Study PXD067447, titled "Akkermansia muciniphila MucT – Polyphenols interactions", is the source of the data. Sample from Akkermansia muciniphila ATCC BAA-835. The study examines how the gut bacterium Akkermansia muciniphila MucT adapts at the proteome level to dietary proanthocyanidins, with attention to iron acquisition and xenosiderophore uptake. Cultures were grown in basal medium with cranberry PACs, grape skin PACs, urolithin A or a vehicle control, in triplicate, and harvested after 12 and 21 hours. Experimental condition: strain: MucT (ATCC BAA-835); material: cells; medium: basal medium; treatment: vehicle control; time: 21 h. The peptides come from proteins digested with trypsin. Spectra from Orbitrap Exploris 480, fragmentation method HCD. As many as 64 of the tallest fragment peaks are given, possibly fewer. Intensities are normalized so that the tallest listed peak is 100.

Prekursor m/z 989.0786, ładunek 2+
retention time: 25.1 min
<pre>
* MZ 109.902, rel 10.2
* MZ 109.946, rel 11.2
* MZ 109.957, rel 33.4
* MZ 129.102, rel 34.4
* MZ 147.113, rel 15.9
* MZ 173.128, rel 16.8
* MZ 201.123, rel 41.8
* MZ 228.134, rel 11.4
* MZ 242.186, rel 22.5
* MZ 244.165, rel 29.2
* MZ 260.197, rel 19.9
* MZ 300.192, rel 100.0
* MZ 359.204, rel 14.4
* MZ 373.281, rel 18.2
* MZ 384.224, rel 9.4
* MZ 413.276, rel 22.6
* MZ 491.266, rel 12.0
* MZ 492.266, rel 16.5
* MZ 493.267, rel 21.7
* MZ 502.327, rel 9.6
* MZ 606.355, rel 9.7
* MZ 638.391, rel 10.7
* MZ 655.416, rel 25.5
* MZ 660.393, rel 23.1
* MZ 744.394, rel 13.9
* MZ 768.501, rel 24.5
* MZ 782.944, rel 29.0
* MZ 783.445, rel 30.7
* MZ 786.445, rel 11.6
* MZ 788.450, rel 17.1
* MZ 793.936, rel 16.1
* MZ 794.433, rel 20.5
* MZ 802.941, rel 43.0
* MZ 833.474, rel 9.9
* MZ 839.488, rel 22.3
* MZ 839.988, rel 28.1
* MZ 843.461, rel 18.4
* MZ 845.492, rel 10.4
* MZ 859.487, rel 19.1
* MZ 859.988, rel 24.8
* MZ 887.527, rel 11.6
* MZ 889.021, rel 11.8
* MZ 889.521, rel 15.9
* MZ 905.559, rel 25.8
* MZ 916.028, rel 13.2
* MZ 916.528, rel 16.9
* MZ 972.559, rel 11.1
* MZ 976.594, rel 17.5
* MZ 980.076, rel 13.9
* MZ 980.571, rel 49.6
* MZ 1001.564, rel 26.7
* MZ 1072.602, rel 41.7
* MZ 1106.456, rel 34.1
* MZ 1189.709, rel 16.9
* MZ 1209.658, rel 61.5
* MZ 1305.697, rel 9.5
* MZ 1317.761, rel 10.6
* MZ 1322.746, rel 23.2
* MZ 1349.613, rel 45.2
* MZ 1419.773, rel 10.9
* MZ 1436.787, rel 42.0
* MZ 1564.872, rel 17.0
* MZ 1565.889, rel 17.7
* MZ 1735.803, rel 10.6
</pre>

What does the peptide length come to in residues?
18 amino acid residues.

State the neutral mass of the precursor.
1976.143 Da, calculated as (m/z − 1.00728) × 2.

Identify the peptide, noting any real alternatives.
#1 SLVIKNLHANVQGTEILK (0.99)

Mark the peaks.
129.10 is y1-H2O | 147.11 is y1 | 173.13 is a2 | 201.12 is b2 | 228.13 is int. NL | 242.19 is y2-H2O | 260.20 is y2 | 300.19 is b3 | 373.28 is y3 | 413.28 is b4 | 502.33 is y4 | 638.39 is b6-NH3 | 655.42 is b6 | 660.39 is y6 | 768.50 is b7 | 782.94 is y14++ | 783.45 is y14++ 13C | 788.45 is y7 | 793.94 is b15-H2O++ | 794.43 is b15-NH3++ | 802.94 is b15++ | 839.49 is y15++ | 839.99 is y15++ 13C | 859.49 is b16++ | 859.99 is b16++ 13C | 887.53 is y8 | 889.02 is y16++ | 889.52 is y16++ 13C | 905.56 is b8 | 916.03 is b17++ | 916.53 is b17++ 13C | 976.59 is b9 | 980.08 is precursor-H2O++ | 980.57 is precursor-NH3++ | 1001.56 is y9 | 1072.60 is y10 | 1189.71 is b11 | 1209.66 is y11 | 1317.76 is b12 | 1322.75 is y12 | 1419.77 is y13-NH3 | 1436.79 is y13 | 1564.87 is y14 | 1565.89 is y14 13C